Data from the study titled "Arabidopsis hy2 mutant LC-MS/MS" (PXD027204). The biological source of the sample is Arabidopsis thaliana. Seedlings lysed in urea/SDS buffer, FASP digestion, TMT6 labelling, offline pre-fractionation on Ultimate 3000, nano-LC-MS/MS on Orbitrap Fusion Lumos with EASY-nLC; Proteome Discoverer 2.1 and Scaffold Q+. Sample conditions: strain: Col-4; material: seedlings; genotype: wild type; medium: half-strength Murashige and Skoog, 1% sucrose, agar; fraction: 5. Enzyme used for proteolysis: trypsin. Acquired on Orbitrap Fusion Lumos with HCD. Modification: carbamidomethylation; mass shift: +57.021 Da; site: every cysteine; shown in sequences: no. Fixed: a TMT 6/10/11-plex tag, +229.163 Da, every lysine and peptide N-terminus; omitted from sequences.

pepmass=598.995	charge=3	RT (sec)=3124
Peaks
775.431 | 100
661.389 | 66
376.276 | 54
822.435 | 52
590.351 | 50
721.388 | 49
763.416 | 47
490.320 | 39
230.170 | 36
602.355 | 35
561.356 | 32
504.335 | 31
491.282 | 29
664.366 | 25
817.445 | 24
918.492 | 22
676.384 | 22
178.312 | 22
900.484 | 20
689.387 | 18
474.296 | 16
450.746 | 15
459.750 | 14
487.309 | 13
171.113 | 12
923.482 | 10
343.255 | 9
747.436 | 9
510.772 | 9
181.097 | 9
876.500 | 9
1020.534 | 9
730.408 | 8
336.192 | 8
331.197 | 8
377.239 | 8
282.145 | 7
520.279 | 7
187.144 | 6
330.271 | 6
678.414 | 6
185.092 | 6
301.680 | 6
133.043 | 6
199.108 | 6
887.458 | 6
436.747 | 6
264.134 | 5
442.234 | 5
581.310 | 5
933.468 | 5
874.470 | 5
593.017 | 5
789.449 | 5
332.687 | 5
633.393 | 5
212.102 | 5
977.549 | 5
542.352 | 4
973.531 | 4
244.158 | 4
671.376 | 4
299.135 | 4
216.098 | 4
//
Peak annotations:
376.276  y1 +K
504.335  y2 +Q
664.366  y3 +C
332.687  y3++
721.388  y4 +G
822.435  y5 +T
923.482  y6 +T
1020.534  y7 +P
510.772  y7++
377.239  b1 +F
491.282  b2 +N
590.351  b3 +V
661.389  b4 +A
775.431  b5 +N
973.531  b7 +PT
487.309  y2-NH3
244.158  y2-NH3++
633.393  a4
747.436  a5
171.113  VA internal
181.097  PT-H2O internal
199.108  PT internal
212.102  NP internal
133.043  imm(C(cam))
230.170  cleaved tag
Ranking: {"FNVANPTTGCQK": "99%"}
PTMs: only the fixed ones; Calculated mass: 1793.9500 Da; Explained intensity: 56%; Cleavages seen: 11 of 11; Order not shown by the fragments: none
Probable second peptide in the scan: IMQSQTLSDANK, 3+, precursor 598.67. Ions: b2 474.296, y2 490.320, y3 561.356, b3 602.355, y4 676.384, b4 689.387, y5 763.416, b5 817.445, y6 876.500, b6 918.492, y7 977.549